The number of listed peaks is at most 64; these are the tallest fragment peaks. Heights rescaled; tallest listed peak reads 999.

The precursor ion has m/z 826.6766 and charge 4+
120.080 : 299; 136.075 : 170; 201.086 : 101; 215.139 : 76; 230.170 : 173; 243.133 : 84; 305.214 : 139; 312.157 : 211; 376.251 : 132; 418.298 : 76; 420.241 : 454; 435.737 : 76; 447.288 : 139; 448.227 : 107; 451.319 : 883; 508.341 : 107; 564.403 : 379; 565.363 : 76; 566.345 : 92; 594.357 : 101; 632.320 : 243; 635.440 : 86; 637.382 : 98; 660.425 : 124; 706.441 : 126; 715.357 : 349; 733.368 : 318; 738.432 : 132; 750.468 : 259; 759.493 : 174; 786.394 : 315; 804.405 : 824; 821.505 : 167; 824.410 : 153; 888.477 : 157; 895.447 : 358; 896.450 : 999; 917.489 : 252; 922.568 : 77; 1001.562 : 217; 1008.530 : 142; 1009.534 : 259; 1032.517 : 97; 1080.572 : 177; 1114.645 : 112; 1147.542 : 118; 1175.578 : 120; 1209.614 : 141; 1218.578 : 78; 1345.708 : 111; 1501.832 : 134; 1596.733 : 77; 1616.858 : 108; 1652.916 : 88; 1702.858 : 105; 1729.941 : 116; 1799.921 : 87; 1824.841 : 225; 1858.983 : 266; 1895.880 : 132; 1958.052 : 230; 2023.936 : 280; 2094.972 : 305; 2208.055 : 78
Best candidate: [TMTpro]-DPDTAIDDAQVELDAQALFQAGELK[TMTpro] with a sodium ion in place of a proton (+21.982 Da) (unlocalised) [90%]
Organism: Mus musculus
Measured neutral mass: 3302.677 Da
Fragment ions: [(120.080, "immonium F"), (215.139, "int EL-CO"), (243.133, "int EL"), (305.214, "cleaved tag"), (420.241, "b1"), (451.319, "y1"), (564.403, "y2"), (632.320, "b3"), (715.357, "b4-H2O"), (733.368, "b4"), (750.468, "y4"), (786.394, "b5-H2O"), (804.405, "b5"), (821.505, "y5"), (917.489, "b6"), (1032.517, "b7"), (1147.542, "b8"), (1218.578, "b9"), (1596.733, "b12"), (1824.841, "b14"), (1858.983, "y14"), (1895.880, "b15"), (1958.052, "y15"), (2023.936, "b16"), (2094.972, "b17"), (2208.055, "b18")]

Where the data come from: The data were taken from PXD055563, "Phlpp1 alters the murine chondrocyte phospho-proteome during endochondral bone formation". This sample is of Mus musculus origin. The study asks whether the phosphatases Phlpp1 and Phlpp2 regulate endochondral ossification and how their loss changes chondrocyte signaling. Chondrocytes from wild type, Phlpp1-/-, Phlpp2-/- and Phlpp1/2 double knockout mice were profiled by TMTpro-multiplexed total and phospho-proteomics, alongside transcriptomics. Sample conditions: material: chondrocytes; extract: total protein (unenriched); fraction: 05. The protease used was trypsin. The experiment used Orbitrap Fusion Lumos as its mass spectrometer.